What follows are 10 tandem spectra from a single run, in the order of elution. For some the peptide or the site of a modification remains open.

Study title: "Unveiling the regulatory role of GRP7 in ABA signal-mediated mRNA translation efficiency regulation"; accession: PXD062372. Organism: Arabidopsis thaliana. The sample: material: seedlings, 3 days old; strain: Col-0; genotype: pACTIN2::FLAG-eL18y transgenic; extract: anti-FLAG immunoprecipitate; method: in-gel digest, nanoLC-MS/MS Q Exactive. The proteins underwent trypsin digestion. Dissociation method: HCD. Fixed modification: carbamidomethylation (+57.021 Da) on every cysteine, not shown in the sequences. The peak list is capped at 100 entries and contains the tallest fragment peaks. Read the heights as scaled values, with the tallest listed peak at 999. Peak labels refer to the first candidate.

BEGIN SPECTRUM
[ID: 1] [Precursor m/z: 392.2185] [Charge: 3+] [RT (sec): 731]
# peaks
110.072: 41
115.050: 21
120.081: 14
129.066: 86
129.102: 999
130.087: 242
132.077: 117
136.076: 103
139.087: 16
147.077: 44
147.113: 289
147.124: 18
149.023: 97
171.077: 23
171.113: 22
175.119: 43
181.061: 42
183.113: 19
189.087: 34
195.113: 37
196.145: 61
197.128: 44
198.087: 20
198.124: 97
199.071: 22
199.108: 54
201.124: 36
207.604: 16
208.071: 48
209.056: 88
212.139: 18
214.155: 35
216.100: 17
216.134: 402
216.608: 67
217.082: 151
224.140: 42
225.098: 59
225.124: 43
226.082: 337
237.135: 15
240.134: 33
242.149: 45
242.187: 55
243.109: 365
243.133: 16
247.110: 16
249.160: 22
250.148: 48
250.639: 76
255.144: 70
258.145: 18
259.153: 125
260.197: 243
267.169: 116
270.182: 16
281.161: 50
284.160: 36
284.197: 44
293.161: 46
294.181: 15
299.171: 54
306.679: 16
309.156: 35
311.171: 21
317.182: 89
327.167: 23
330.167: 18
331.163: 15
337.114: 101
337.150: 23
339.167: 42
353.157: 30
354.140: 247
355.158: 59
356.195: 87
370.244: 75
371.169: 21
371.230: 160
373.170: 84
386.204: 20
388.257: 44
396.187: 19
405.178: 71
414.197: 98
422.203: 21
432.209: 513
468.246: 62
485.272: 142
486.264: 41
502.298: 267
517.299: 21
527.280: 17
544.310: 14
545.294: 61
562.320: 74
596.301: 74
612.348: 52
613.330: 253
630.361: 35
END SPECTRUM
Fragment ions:
129.10: y_1-18
432.21: b_4
216.13: b_2
147.11: y_1
502.30: y_4
613.33: y_5-17
260.20: y_2
130.09: y_1-17
371.23: y_3-17
485.27: y_4-17
414.20: b_4-18
198.12: b_2-18
317.18: b_3
356.20: int(LQN)
370.24: y_3-18
216.61: b_4^2+
545.29: b_5
242.19: y_2-18
199.11: b_2-17
299.17: b_3-18
388.26: y_3
630.36: y_5
371.17: int(QNQ)
517.30: a_5
330.17: int(TDL)
527.28: b_5-18
207.60: b_4-18^2+
544.31: y_9^2+
Leading candidate: SKTDLQNQLK (prob. 0.99)
Calculated monoisotopic mass: 1173.6354 Da
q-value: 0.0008

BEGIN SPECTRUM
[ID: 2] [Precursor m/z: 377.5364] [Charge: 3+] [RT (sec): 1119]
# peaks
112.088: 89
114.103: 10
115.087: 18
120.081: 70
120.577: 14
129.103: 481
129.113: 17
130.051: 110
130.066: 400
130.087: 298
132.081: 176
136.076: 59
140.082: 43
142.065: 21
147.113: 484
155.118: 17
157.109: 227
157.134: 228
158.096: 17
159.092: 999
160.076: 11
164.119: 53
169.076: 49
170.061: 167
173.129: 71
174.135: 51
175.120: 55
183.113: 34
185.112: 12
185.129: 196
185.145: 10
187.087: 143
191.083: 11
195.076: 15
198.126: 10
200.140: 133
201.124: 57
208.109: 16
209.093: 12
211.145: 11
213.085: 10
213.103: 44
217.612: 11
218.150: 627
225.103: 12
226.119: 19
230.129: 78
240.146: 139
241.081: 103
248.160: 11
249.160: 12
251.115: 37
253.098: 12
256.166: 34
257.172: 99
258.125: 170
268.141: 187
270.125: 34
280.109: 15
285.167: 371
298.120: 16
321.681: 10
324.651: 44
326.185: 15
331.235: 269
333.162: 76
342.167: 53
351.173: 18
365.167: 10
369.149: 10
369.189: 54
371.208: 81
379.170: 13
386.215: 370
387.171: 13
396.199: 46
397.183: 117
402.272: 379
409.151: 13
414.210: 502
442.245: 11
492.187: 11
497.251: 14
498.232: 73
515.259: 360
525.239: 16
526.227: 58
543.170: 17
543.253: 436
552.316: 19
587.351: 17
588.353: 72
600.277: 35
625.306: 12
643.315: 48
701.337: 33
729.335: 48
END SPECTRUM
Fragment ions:
159.09: imm(W)
218.15: y_2
414.21: b_3
147.11: y_1
129.10: y_1-18
543.25: b_4
402.27: y_4
285.17: b_2
386.22: a_3
515.26: a_4
130.09: y_1-17
331.24: y_3
157.13: int(AL-28)
185.13: int(AL)
268.14: b_2-17
258.13: int(WA)
200.14: y_2-18
397.18: b_3-17
257.17: a_2
112.09: imm(R-17)
371.21: int(WAL)
230.13: int(WA-28)
588.35: y_5
526.23: b_4-17
201.12: y_2-17
729.34: b_5
396.20: b_3-18
256.17: int(ALA)
701.34: a_5
129.11: a_1
525.24: b_4-18
442.25: int(WALA)
365.17: b_5^2+
Leading candidate: RQEEWALAK (prob. 0.99)
Calculated monoisotopic mass: 1129.5880 Da
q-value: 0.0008

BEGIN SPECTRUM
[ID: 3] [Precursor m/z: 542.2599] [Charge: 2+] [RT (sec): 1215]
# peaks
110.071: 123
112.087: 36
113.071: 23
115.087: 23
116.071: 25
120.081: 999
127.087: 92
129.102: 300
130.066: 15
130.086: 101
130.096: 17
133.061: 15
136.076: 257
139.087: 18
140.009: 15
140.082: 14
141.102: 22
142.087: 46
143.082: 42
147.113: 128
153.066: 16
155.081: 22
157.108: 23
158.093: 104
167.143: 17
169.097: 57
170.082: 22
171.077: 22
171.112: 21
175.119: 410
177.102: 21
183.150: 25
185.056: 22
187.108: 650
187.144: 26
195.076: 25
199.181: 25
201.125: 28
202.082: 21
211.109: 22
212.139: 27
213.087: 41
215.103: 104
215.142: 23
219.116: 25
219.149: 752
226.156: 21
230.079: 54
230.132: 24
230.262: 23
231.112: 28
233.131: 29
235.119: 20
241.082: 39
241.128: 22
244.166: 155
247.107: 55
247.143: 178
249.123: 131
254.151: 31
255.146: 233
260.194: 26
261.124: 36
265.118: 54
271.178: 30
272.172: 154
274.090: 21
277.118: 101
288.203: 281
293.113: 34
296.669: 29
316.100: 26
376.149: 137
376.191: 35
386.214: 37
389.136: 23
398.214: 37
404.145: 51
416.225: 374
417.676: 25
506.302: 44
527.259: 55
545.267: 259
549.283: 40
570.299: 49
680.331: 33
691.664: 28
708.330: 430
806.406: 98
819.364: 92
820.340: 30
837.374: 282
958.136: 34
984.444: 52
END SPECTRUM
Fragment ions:
120.08: imm(F)
219.15: a_2
708.33: y_6
175.12: y_1
416.23: y_4
837.37: y_7
545.27: y_5
136.08: imm(Y)
255.15: y_2-17
247.14: b_2
272.17: y_2
249.12: int(FE-28)
158.09: y_1-17
277.12: int(FE)
819.36: y_7-18
527.26: y_5-18
265.12: int(EY-28)
984.44: y_8
398.21: y_4-18
112.09: imm(R-17)
376.19: b_3
293.11: int(EY)
820.34: y_7-17
157.11: y_1-18
Leading candidate: VFEYEGSPR (prob. 0.99)
Calculated monoisotopic mass: 1082.5033 Da
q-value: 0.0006

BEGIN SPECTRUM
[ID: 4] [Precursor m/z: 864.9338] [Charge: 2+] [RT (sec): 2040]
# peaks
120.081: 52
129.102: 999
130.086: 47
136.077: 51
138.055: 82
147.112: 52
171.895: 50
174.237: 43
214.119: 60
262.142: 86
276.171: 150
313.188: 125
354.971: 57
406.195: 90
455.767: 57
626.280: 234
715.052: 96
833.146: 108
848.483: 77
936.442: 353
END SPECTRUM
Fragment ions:
129.10: y_1-18
936.44: y_9
626.28: y_6
276.17: b_2
406.20: y_4
262.14: y_2
120.08: imm(F)
147.11: y_1
136.08: imm(Y)
130.09: y_1-17
Leading candidate: FKGVTLM(ox)PNVGYGSDK (prob. 0.90)
Calculated monoisotopic mass: 1727.8553 Da
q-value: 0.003

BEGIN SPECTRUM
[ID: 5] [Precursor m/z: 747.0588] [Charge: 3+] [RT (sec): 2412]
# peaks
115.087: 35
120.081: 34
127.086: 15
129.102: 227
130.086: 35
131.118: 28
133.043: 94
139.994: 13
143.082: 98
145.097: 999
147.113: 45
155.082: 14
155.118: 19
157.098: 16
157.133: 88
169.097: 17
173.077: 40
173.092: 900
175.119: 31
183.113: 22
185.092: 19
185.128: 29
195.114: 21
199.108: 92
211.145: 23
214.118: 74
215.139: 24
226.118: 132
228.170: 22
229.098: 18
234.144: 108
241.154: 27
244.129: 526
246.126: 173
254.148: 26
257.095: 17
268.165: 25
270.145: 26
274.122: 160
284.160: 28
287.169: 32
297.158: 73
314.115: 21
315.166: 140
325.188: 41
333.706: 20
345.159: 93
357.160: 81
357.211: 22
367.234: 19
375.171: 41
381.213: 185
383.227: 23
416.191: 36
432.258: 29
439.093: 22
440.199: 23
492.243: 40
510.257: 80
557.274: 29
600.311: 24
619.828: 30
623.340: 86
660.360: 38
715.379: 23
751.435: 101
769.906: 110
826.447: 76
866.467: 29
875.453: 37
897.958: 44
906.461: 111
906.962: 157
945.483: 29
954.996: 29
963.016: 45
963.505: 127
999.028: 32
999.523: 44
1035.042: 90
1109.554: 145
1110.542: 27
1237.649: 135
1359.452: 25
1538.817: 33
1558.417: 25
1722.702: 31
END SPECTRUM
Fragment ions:
145.10: a_2
173.09: b_2
244.13: b_3
129.10: y_1-18
381.21: y_3
246.13: int(LC-28)
274.12: int(LC)
906.96: y_15^2+ isotope
1109.55: y_9
315.17: b_4
1237.65: y_10
226.12: b_3-18
906.46: y_15^2+
769.91: y_13^2+
234.14: y_2
751.44: y_6
143.08: int(AA)
133.04: imm(C(cam))
345.16: int(ALC)
157.13: int(AL-28)
623.34: y_5
357.16: int(CLT-18)
510.26: y_4
826.45: y_14^2+
214.12: int(AAA)
297.16: b_4-18
147.11: y_1
897.96: y_15-17^2+
375.17: int(CLT)
492.24: y_4-18
130.09: y_1-17
115.09: int(AA-28)
120.08: imm(F)
1538.82: y_13
287.17: a_4
185.13: int(AL)
866.47: y_7
215.14: int(LT)
357.21: int(DKL)
228.17: int(VK)
155.08: b_2-18
Leading candidate: TAAALCLTTVKNEDKLEFSK (prob. 0.99)
Calculated monoisotopic mass: 2238.1566 Da
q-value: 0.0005

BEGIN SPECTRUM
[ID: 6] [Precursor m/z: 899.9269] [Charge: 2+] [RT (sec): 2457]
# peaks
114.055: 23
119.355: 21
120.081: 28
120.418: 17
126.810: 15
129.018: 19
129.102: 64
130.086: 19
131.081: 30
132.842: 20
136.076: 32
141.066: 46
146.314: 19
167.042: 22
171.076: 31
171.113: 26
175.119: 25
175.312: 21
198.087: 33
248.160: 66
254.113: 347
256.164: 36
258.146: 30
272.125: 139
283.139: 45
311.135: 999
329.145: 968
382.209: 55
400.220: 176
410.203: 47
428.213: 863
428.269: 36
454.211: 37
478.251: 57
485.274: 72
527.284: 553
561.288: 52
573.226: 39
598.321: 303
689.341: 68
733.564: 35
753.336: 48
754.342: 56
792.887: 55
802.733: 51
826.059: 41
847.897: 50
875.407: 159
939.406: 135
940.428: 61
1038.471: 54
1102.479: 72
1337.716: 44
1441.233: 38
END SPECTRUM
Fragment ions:
311.14: b_4-18
329.15: b_4
428.21: b_5
527.28: b_6
254.11: b_3-18
598.32: b_7
400.22: a_5
875.41: y_9-64
272.13: b_3
939.41: y_9
1102.48: y_10
248.16: y_2
129.10: y_1-18
478.25: y_4
1038.47: y_10-64
561.29: y_5-64
753.34: y_7
410.20: b_5-18
256.16: int(GVV)
136.08: imm(Y)
171.08: b_2
258.15: int(TGV)
171.11: int(VA)
114.06: b_1
130.09: y_1-17
Leading candidate: (ac)-AGTGVVAVYGEGAM(ox)TETK (prob. 0.99)
Calculated monoisotopic mass: 1797.8455 Da
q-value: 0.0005

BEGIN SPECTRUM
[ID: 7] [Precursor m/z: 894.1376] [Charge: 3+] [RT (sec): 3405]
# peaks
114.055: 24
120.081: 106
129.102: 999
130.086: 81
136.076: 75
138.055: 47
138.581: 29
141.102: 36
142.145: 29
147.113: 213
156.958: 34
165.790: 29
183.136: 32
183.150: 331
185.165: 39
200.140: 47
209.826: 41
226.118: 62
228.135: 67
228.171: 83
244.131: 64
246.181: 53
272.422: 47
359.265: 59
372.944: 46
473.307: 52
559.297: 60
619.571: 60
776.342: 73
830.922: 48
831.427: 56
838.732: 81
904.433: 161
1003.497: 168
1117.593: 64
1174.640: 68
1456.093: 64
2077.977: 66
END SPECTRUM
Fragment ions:
129.10: y_1-18
147.11: y_1
1003.50: b_9
904.43: b_8
120.08: imm(F)
228.17: b_2
130.09: y_1-17
1174.64: y_11
2077.98: b_19-17
1117.59: y_10
359.27: y_3
246.18: y_2
473.31: y_4
Leading candidate: KVVGCSCLVIKDFGEETTALNIVK (prob. 0.90)
Calculated monoisotopic mass: 2679.3976 Da
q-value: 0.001
Protein: Small ribosomal subunit protein eS12y (RPS12C, Q9SKZ3)

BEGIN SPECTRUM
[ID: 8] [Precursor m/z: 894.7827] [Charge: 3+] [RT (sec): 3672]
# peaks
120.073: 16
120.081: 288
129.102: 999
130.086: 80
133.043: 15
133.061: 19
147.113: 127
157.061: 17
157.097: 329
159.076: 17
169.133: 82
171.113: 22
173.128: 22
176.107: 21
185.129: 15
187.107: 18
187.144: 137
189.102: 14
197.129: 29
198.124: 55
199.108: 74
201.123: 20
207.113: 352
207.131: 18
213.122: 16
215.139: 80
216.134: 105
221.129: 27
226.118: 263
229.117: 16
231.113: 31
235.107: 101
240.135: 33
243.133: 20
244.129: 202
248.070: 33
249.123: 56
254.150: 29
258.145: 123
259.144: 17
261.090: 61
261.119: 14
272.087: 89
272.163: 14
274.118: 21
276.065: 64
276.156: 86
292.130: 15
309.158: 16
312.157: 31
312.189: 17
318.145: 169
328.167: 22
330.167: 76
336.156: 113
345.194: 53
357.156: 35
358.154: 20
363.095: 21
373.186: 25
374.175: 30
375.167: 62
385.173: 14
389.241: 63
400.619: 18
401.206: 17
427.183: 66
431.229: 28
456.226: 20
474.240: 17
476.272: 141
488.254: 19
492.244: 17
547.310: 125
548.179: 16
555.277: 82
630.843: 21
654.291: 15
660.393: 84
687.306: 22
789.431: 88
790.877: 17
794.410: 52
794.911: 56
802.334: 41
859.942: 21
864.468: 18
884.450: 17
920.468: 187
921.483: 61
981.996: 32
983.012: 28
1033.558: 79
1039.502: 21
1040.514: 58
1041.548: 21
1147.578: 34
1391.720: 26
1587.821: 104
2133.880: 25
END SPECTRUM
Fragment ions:
129.10: a_2
207.11: int(SF-28)
157.10: b_2
120.08: imm(F)
226.12: b_3-18
244.13: b_3
920.47: y_8
318.15: int(SFT-18)
476.27: y_4
187.14: int(TI-28)
147.11: y_1
547.31: y_5
258.15: y_2-18
336.16: int(SFT)
216.13: a_3
1587.82: y_14
235.11: int(SF)
789.43: y_7
276.16: y_2
660.39: y_6
555.28: int(PVDDK)
169.13: int(PV-28)
215.14: int(TI)
130.09: y_1-17
1033.56: y_9
330.17: int(TID)
427.18: int(PVDD)
276.07: int(DC)
389.24: y_3
261.09: int(ME)
249.12: int(FT)
794.91: y_14^2+ isotope
794.41: y_14^2+
1147.58: b_21^2+
248.07: int(CS)
982.00: y_17^2+
312.16: int(PVD)
231.11: int(FT-18)
374.18: int(IME)
197.13: int(PV)
254.15: int(IAS-18)
221.13: int(FT-28)
1391.72: y_12
373.19: b_4-18
173.13: int(SL-28)
363.10: int(DCS)
1039.50: y_18^2+
243.13: int(EI)
201.12: int(SL)
488.25: int(DKIM)
187.11: int(VS)
159.08: int(AS)
492.24: b_5
401.21: int(EIAS)
474.24: b_5-18
229.12: int(ID)
185.13: int(IA)
133.04: imm(C(cam))
272.16: int(IAS)
Leading candidate: GVSFTIDCSKPVDDKIMEIASLEK (prob. 0.99)
Calculated monoisotopic mass: 2681.3292 Da
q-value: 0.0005

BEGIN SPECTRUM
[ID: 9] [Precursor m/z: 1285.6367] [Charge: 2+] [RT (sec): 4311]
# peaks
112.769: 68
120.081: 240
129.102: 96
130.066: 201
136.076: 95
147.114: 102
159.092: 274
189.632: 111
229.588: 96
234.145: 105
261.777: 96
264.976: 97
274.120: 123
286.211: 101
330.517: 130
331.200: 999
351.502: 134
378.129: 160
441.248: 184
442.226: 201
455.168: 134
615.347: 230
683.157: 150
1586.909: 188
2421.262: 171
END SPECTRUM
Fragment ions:
331.20: y_3
159.09: imm(W)
120.08: imm(F)
615.35: y_6
441.25: y_4-18
378.13: int(FDD)
274.12: b_2
234.15: y_2
147.11: y_1
129.10: y_1-18
136.08: imm(Y)
Leading candidate: WSFDDVSVTDISLVDYIGVQPSK (prob. 0.60) / something else (prob. 0.40)

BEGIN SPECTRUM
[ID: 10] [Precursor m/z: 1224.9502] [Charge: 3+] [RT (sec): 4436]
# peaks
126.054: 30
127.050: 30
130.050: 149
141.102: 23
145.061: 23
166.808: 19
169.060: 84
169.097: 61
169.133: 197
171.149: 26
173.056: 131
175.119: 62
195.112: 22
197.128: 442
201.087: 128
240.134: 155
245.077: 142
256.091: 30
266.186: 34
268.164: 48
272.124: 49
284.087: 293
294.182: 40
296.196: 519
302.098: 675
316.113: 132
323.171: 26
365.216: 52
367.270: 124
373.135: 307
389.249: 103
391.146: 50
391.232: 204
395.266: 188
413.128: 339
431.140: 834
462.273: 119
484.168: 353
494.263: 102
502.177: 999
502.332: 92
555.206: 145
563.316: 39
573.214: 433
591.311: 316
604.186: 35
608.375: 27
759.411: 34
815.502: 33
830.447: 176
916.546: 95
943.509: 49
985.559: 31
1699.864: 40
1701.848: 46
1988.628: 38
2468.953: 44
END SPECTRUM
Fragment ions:
502.18: b_5
431.14: b_4
302.10: b_3
296.20: int(PVV)
197.13: int(PV)
573.21: b_6
484.17: b_5-18
413.13: b_4-18
591.31: int(PPPVAE)
373.14: int(GDEA)
284.09: b_3-18
391.23: int(VPPP)
169.13: int(PV-28)
395.27: int(PVVV)
240.13: int(AAP)
130.05: b_1
555.21: b_6-18
245.08: int(DE)
316.11: int(DEA)
173.06: int(GD)
201.09: int(EA)
462.27: int(PPPVA)
389.25: y_3
494.26: int(PPVAE)
916.55: y_8
502.33: y_4
169.06: b_2-18
175.12: y_1
169.10: int(AP)
365.22: int(PPVA)
272.12: int(EAA)
268.16: int(APV)
1699.86: y_15-64
294.18: int(VPP)
815.50: y_7
145.06: int(GD-28)
141.10: int(AP-28)
195.11: int(PP)
Leading candidate: (ac)-SGDEAAPVVVPPPVAEPAAIPEDMDLM(ox)TALELTLR (prob. 0.55) / (ac)-SGDEAAPVVVPPPVAEPAAIPEDM(ox)DLMTALELTLR (prob. 0.35)
These differ only in where the modification sits.
Protein: Small ribosomal subunit protein eS12z (RPS12A, Q9S9P1)